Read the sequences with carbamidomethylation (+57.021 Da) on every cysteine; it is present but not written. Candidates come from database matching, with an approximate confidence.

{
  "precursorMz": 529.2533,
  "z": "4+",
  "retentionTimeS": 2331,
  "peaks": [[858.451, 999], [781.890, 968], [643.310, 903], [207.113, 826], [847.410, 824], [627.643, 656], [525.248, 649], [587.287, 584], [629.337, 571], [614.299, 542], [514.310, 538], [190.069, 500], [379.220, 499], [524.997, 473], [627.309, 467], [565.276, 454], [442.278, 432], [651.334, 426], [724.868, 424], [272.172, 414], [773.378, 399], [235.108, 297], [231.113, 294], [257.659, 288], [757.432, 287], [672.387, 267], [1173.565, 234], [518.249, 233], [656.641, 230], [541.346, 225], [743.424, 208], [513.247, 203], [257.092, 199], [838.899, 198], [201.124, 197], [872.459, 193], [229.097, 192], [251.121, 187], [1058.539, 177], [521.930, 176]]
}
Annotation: 272.172 y2 +PR, 514.310 y4 +NK, 257.659 y4++, 629.337 y5 +D, 757.432 y6 +K, 379.220 y6++, 872.459 y7 +D, 1058.539 y8 +W, 1173.565 y9 +D, 587.287 y9++, 651.334 y10++ +K, 724.868 y11++ +F, 781.890 y12++ +N, 847.410 y13++ +M, 565.276 y13+++, 614.299 y14+++ +F, 643.310 y15+++ +S, 773.378 y12-NH3++, 838.899 y13-NH3++, 524.997 parent-NH3++++, 207.113 internal SF-CO, 235.108 internal SF, 525.248 parent-NH3++++ isotope
Peptide candidates:
  WSFMNFKDWDKDNKPR	99%
Molecular formula: C97H136N26O26S
Monoisotopic mass: 2112.9840 Da
Bond coverage: 13 of 15
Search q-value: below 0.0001
From protein: NADH dehydrogenase [ubiquinone] flavoprotein 1, mitochondrial (CTHT_0040970, G0SA46)
Residues: 122-137
Species: Chaetomium thermophilum
Order taken from the database: N13-K14, P15-R16
Likely interfering peptide: SIDAMVPIGR, 2+, precursor 529.79. Ions: 201.124 b2, 442.278 y4, 541.346 y5, 672.387 y6, 743.424 y7, 858.451 y8

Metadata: The material is from Thermochaetoides thermophila. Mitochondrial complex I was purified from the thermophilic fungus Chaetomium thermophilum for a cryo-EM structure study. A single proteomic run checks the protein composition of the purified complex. Sample conditions: material: purified mitochondrial complex I. The digest was prepared with trypsin. The instrument was Orbitrap Fusion Lumos, and the fragmentation method was HCD.